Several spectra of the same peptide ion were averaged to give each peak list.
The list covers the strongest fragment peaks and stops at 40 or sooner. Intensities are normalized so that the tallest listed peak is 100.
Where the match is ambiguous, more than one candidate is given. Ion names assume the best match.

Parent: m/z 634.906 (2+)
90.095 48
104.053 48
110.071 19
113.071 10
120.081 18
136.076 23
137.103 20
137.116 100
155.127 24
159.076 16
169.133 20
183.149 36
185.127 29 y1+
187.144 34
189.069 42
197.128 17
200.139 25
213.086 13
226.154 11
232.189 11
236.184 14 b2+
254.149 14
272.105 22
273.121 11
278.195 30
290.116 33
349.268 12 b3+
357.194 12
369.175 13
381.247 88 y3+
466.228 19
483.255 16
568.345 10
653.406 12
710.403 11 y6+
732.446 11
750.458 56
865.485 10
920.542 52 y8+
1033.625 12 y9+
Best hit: VK(+8)LPLTLDPVR(+10)
Assignment confidence: 99%
Elemental formula: C46[13C]12H103N9[15N]6O15
Calculated mass: 1267.7983 Da
Matched intensity: 21%
From protein: Large ribosomal RNA subunit accumulation protein YceD (yceD, P0AB28)
Protein positions: 4-14
Organism: Escherichia coli

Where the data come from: Sample source (organism): Escherichia coli. Precursor fragmentation: HCD.